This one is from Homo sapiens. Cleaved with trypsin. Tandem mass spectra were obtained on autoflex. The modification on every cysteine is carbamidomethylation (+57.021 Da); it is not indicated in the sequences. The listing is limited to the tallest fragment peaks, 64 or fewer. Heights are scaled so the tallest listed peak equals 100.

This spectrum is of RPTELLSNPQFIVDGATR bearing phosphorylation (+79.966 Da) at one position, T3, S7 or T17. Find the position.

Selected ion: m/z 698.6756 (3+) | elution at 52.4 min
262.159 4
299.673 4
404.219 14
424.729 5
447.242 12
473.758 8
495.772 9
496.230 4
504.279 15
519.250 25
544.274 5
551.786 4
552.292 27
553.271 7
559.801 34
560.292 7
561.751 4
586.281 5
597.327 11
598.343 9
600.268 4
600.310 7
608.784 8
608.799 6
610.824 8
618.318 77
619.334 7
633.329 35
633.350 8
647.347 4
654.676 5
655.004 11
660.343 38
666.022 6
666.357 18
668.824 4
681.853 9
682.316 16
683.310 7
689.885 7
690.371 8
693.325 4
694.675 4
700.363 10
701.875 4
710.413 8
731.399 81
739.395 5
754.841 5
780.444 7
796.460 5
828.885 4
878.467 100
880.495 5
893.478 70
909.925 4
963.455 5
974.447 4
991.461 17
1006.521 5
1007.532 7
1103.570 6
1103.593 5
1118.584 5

So it is S7: RPTELLS[Phospho]NPQFIVDGATR. Agreement with b5 at 597.327 and b6 at 710.413 is found for S7 but not for T3. Localization to S7 is in line with y6 at 618.318, y7 at 731.399 and y8 at 878.467; localization to T17 is not.

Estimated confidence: secure, 99%
Identified fragments: y4 404.22, b8-98^2 447.24, b9-98^2 495.77, b8^2 496.23, y5 519.25, y10^2 552.29, b10-98^2 559.80, b5 597.33, b10-17^2 600.27, y6-18 600.31, b10^2 608.78, y6 618.32, b11-98^2 633.33, parent-98^3 666.02, b11^2 682.32, b12-98^2 689.89, y13-98^2 700.36, b6 710.41, y7 731.40, b13-98^2 739.40, y8 878.47, b8-98 893.48, b16^2 909.93, a8 963.46, b8 991.46, y9 1006.52, y10 1103.59, b10-98 1118.58